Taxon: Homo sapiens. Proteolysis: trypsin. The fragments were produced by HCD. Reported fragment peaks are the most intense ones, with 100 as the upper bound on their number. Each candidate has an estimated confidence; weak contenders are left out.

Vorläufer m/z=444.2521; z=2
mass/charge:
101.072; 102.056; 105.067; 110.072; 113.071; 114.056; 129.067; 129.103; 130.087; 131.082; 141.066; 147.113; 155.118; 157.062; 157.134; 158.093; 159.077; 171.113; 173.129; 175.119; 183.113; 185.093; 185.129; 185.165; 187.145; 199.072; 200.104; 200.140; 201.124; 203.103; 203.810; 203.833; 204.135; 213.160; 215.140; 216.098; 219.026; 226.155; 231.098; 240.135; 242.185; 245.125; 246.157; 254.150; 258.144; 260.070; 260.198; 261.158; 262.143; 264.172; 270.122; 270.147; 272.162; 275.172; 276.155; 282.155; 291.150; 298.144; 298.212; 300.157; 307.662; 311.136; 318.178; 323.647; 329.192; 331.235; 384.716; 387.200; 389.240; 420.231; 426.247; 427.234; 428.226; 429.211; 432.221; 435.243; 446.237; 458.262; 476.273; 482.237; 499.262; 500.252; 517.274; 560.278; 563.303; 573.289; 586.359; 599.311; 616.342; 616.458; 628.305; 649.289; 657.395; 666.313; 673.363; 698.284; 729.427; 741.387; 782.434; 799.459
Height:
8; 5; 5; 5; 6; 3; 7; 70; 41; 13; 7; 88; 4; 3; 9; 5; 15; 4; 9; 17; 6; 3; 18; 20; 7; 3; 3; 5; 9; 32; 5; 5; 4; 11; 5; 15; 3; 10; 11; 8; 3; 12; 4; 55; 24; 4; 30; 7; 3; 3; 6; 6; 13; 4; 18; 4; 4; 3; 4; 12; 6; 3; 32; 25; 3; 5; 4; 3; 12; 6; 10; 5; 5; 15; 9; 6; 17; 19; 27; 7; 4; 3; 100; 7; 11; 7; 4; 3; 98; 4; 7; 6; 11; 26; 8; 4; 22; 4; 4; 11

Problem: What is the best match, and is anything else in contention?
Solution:
1. GTIVAQGGGK - 99%

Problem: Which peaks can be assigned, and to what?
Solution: y1 147.11 | y2 204.14 | y3 261.16 | y4 318.18 | y5 446.24 | y6 517.27 | y7 616.34 | y8 729.43 | b2 159.08 | b3 272.16 | b9 741.39 | y1-H2O 129.10 | y1-NH3 130.09 | y5-NH3 429.21 | y6-NH3 500.25 | y7-NH3 599.31 | b2-H2O 141.07 | b3-H2O 254.15 | a2 131.08 | p-H2O++ 435.24 | int. VA 171.11 | int. IV-CO 185.17 | int. TI-CO 187.15 | int. AQ 200.10 | int. IV 213.16 | int. TI 215.14 | imm. Q 101.07

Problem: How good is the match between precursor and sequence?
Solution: Calc. m/z 444.2509, error +2.7 ppm.